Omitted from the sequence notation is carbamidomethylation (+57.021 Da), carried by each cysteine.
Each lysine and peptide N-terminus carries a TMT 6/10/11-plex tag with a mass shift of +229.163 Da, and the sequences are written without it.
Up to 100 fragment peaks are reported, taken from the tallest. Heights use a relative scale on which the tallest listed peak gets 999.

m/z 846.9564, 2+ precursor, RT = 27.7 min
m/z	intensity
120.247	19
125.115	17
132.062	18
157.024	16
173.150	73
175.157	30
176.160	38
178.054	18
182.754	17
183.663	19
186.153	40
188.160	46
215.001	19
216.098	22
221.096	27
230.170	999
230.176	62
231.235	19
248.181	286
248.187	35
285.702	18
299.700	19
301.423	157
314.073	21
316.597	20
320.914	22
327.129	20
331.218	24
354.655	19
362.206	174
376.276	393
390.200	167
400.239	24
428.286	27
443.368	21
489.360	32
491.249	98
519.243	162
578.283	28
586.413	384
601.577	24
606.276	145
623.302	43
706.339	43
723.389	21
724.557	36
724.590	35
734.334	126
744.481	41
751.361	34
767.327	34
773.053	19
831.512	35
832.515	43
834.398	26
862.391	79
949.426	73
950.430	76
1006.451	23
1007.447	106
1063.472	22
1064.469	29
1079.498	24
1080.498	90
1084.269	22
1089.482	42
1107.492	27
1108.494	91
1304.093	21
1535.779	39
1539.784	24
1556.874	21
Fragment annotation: 376.276: y(1) +K | 489.360: y(2) +L | 586.413: y(3) +P | 744.481: y(5) +GT | 831.512: y(6) +S | 390.200: b(1) +C | 519.243: b(2) +E | 606.276: b(3) +S | 734.334: b(4) +Q | 862.391: b(5) +Q | 949.426: b(6) +S | 1006.451: b(7) +G | 1107.492: b(8) +T | 1089.482: b(8)-H2O | 362.206: a(1) | 491.249: a(2) | 578.283: a(3) | 706.339: a(4) | 834.398: a(5) | 1079.498: a(8) | 230.170: cleaved tag | 950.430: b(6) isotope
Possible peptides:
1) CESQQSGTPLK (confident)
Modifications: only the fixed ones
Calculated monoisotopic mass: 1691.8918 Da
Share of listed intensity explained: 62%
Backbone bonds with an ion: 10 of 10
Protein match: Proline-rich coiled-coil 2B (Prrc2b, F8WHT3)
Protein positions: 1466-1476
Species: Mus musculus
Neutral mass: 1691.898 Da
Order not fixed by the main ion series: none

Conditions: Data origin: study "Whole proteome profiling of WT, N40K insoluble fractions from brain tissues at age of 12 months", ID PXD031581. In terms of species, the sample is from Mus musculus. Cleavage enzyme: trypsin. How were the spectra acquired? On Q Exactive HF, using HCD.